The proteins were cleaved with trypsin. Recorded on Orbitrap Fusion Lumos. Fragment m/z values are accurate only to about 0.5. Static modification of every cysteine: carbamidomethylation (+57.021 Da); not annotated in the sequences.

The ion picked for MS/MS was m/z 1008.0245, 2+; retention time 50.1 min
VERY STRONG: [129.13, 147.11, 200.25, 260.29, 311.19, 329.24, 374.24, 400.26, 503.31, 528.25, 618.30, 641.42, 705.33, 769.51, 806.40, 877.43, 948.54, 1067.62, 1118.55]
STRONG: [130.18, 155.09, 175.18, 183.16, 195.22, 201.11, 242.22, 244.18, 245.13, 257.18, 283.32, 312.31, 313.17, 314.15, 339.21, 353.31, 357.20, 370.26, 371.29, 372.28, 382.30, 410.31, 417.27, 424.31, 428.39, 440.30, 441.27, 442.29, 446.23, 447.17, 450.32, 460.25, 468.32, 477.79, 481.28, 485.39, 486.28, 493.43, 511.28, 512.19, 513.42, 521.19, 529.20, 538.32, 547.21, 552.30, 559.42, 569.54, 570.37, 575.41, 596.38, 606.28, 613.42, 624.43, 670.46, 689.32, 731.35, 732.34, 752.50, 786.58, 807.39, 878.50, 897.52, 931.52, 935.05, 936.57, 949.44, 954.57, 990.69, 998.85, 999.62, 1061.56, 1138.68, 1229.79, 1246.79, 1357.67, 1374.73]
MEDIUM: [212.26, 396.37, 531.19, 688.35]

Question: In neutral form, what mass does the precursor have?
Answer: In daltons, 2014.034, from (m/z − 1.00728) × 2.

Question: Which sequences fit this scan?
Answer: {"KAEAQLQQGLAATSDENLK": 0.99}

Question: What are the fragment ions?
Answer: y1-H2O at 129.13, y1 at 147.11, b2-NH3 at 183.16, b2 at 200.25, y2-H2O at 242.22, y2 at 260.29, b3-H2O at 311.19, b3 at 329.24, a4 at 372.28, y3 at 374.24, b4-H2O at 382.30, b4 at 400.26, y4 at 503.31, b5-NH3 at 511.28, b5-NH3 M+1 at 512.19, b5 at 528.25, b5 M+1 at 529.20, a6 at 613.42, y5 at 618.30, b6-NH3 at 624.43, b6 at 641.42, y6 at 705.33, b7-NH3 at 752.50, b7 at 769.51, y7 at 806.40, y7 M+1 at 807.39, y8 at 877.43, y8 M+1 at 878.50, b8 at 897.52, b18++ or y18-H2O++ at 935.05, b9-H2O at 936.57, y9 at 948.54, y9 M+1 at 949.44, b9 at 954.57, y10 at 1061.56, b10 at 1067.62, y11 at 1118.55, b11 at 1138.68, y12 at 1246.79, y13-NH3 at 1357.67, y13 at 1374.73

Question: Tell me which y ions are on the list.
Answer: y1, y2, y3, y4, y5, y6, y7, y8, y9, y10, y11, y12 and y13.

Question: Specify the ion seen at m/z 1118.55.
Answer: Peak m/z 1118.55 -> y11: the last 11 residues (GLAATSDENLK), charge 1+.